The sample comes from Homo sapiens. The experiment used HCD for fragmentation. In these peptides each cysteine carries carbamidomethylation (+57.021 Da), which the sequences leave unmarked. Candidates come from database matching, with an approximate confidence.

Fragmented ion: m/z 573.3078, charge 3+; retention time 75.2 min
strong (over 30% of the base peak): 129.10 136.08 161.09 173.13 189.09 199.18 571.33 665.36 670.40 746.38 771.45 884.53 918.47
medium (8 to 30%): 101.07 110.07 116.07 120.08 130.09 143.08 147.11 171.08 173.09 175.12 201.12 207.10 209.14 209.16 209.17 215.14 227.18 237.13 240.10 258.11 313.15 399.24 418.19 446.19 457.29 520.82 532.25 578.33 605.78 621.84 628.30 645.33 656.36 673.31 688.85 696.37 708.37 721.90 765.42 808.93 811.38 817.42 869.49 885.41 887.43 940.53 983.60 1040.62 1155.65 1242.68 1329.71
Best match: TSSLSSDGVLTVNGPRK
Reliability: near certain
Modifications: none | Theoretical neutral mass: 1716.9006 Da | Precursor error: +0.5 ppm | Backbone bonds with an ion: 14 of 16 | Protein match: Alpha-crystallin B chain (CRYAB, P02511) | Location: 134-150 | Taxon: Homo sapiens | Measured neutral mass: 1716.902 Da | Stretches of unproven order: G14-R16
Identified fragments: 129.10 -> y1-H2O | 130.09 -> y1-NH3 | 147.11 -> y1 | 161.09 -> a2 | 171.08 -> b2-H2O | 173.13 -> internal SL-CO | 189.09 -> b2 | 201.12 -> internal SL | 215.14 -> internal LT | 258.11 -> b3-H2O | 457.29 -> y4 | 520.82 -> y10++ | 571.33 -> y5 | 578.33 -> y11++ | 621.84 -> y12++ | 656.36 -> y13-H2O++ | 665.36 -> y13++ | 670.40 -> y6 | 721.90 -> y14++ | 765.42 -> y15++ | 771.45 -> y7 | 808.93 -> y16++ | 884.53 -> y8 | 983.60 -> y9 | 1040.62 -> y10 | 1155.65 -> y11 | 1242.68 -> y12 | 1329.71 -> y13